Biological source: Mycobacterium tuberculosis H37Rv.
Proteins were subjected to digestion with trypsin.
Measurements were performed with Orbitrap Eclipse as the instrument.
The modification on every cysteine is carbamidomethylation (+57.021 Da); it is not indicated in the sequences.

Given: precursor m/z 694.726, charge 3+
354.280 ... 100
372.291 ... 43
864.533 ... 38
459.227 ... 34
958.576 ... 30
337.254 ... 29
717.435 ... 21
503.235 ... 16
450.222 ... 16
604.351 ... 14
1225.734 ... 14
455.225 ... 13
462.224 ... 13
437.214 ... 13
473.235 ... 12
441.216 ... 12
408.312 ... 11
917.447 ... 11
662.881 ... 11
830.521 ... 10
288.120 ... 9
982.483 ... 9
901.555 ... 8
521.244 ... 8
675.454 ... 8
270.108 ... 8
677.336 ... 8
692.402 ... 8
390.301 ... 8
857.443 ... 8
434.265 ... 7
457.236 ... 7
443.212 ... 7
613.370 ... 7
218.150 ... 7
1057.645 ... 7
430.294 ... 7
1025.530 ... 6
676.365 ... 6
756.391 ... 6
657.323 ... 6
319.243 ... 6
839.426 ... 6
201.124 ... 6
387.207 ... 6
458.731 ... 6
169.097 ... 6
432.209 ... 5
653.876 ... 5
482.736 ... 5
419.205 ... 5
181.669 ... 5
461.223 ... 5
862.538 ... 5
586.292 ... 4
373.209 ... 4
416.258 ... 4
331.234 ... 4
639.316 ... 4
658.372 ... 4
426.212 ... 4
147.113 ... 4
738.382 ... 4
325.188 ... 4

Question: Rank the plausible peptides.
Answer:
1) ATDIGAGAVTPAVGALLCLLAK (99%)

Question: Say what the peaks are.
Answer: 147.11 y1+ | 201.12 y2-NH3+ | 218.15 y2+ | 270.11 b3-H2O+ | 288.12 b3+ | 325.19 PAVG internal | 331.23 y3+ | 387.21 LLC internal | 604.35 y5+ | 613.37 y12++ | 639.32 b8-H2O+ | 657.32 b8+ | 717.44 y6+ | 738.38 b9-H2O+ | 756.39 b9+ | 830.52 y7+ | 839.43 b10-H2O+ | 857.44 b10+ | 901.56 y8+ | 958.58 y9+ | 1025.53 b12+ | 1057.65 y10+ | 1225.73 y12+

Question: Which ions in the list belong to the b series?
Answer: b3, b8, b9, b10 and b12.